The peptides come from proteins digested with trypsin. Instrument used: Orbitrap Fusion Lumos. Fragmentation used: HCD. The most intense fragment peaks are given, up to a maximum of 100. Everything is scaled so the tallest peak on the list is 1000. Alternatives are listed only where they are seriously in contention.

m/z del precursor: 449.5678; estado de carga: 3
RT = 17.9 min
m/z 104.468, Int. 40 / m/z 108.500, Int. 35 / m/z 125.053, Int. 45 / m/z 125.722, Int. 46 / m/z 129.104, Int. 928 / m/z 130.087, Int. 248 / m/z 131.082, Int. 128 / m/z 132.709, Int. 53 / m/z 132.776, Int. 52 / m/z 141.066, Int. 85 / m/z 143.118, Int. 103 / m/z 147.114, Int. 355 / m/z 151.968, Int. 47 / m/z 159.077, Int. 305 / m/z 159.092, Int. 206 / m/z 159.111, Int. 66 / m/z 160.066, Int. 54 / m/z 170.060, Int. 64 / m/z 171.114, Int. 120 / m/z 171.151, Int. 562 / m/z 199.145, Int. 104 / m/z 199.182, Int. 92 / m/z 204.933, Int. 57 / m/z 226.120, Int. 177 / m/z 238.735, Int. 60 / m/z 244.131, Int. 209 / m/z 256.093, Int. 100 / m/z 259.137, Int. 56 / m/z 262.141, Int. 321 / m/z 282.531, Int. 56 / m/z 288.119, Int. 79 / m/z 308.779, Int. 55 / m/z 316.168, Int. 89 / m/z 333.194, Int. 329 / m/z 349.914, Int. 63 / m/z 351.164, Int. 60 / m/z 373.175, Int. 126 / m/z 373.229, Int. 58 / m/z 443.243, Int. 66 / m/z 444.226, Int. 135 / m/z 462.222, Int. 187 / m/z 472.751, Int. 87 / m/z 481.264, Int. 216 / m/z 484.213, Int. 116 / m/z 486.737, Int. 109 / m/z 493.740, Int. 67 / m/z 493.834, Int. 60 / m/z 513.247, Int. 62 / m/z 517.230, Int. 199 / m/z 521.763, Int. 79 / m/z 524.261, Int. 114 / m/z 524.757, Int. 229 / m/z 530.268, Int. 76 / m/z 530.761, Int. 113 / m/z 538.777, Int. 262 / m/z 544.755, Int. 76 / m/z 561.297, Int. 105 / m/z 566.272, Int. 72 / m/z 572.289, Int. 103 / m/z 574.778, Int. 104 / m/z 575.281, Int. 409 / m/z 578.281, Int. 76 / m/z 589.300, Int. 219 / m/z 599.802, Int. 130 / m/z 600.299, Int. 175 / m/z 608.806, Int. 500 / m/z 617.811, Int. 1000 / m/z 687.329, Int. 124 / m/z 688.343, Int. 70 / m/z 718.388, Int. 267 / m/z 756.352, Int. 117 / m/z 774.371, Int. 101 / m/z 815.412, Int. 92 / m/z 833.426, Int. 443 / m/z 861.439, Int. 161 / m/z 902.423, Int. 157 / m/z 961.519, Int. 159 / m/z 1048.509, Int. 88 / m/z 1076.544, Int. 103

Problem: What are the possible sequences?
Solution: VVTGEGDKVAEDK (confidence 0.99)

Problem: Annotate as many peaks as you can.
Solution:
y(1)+	147.114
y(2)+	262.141
y(4)+	462.222
y(5)+	561.297
y(8)+	861.439
y(10)++	524.261
y(11)++	574.778
b(2)+	199.145
b(9)++	443.243
y(1)-H2O+	129.104
y(1)-NH3+	130.087
y(2)-H2O+	244.131
y(3)-H2O+	373.175
y(9)-H2O++	486.737
y(11)-NH3++	566.272
a(2)+	171.151
int. TGE	288.119

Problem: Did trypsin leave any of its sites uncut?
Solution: The chain stayed uncut after K8, which makes 1.

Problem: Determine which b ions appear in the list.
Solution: b2 and b9.